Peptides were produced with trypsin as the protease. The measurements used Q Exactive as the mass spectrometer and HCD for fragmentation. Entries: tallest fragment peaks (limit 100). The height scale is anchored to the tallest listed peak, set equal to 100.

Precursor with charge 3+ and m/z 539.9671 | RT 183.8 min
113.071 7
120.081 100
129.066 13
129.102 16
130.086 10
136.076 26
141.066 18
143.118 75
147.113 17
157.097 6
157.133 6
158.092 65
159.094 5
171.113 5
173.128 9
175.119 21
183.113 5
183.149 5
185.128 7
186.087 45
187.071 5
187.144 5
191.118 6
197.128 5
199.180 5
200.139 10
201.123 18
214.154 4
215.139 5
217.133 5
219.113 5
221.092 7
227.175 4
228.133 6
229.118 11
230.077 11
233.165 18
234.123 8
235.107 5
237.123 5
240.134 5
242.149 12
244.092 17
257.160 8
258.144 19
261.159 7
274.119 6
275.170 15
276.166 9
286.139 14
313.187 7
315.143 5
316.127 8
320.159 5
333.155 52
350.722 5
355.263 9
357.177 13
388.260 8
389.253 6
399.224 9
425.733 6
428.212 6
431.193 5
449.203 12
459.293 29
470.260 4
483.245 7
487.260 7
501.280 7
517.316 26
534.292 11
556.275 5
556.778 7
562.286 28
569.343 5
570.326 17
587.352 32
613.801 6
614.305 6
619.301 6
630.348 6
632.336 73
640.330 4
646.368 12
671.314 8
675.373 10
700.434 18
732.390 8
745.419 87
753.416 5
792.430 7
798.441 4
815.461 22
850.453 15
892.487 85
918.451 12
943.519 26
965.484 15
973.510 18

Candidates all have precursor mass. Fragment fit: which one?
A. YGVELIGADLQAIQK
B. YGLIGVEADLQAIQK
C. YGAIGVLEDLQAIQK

A fits best. The matched b and y ions number 16 for A, 11 for B and 10 for C.

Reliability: 99%
Annotation: 129.102 -> y1-H2O; 130.086 -> y1-NH3; 136.076 -> immonium Y; 147.113 -> y1; 221.092 -> b2; 242.149 -> int(IGA); 244.092 -> int(GAD); 257.160 -> y2-H2O; 258.144 -> y2-NH3; 275.170 -> y2; 286.139 -> int(GVE); 313.187 -> int(LQA); 320.159 -> b3; 350.722 -> y6++; 357.177 -> int(DLQ); 388.260 -> y3; 399.224 -> y7-H2O++; 428.212 -> int(ADLQ); 431.193 -> b4-H2O; 449.203 -> b4; 459.293 -> y4; 534.292 -> p-NH3+++; 562.286 -> b5; 570.326 -> y5-NH3; 587.352 -> y5; 675.373 -> b6; 700.434 -> y6; 732.390 -> b7; 798.441 -> y7-NH3; 815.461 -> y7; 918.451 -> b9; 943.519 -> y9